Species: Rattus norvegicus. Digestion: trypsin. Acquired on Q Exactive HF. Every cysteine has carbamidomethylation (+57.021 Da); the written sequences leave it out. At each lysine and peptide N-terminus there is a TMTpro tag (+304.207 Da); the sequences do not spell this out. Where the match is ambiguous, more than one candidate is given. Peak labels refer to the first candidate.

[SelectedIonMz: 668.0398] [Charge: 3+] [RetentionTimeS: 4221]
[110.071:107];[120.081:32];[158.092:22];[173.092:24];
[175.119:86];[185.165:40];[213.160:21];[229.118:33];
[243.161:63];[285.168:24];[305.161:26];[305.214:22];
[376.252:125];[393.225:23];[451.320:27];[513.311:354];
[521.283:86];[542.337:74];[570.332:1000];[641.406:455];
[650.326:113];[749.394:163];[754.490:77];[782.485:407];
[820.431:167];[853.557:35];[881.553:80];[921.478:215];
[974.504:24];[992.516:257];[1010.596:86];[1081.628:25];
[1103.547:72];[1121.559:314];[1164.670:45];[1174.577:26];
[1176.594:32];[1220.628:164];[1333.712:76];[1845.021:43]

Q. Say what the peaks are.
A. 175.119 [y1]; 393.225 [y3]; 521.283 [y4]; 650.326 [y5]; 749.394 [y6]; 820.431 [y7]; 921.478 [y8]; 992.516 [y9]; 1121.559 [y10]; 1220.628 [y11]; 1333.712 [y12]; 376.252 [b1]; 513.311 [b2]; 570.332 [b3]; 782.485 [b5]; 881.553 [b6]; 1010.596 [b7]; 1081.628 [b8]; 158.092 [y1-NH3]; 305.161 [y2-NH3]; 974.504 [y9-H2O]; 1103.547 [y10-H2O]; 1164.670 [b9-H2O]; 542.337 [a3]; 754.490 [a5]; 853.557 [a6]; 173.092 [internal-AT]; 185.165 [internal-VL-CO]; 213.160 [internal-VL]; 229.118 [internal-VE]; 110.071 [imm(H)]; 120.081 [imm(F)]; 305.214 [cleaved tag]

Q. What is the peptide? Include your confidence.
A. AHGVLVEATAVEQAFR
Reliability: confident

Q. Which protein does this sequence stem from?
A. Haloacid dehalogenase-like hydrolase domain-containing protein 3 (Hdhd3, A6J7V3), residues 35 to 50.

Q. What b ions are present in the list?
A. b1, b2, b3, b5, b6, b7 and b8.

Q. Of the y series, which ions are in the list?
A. y1, y3, y4, y5, y6, y7, y8, y9, y10, y11 and y12.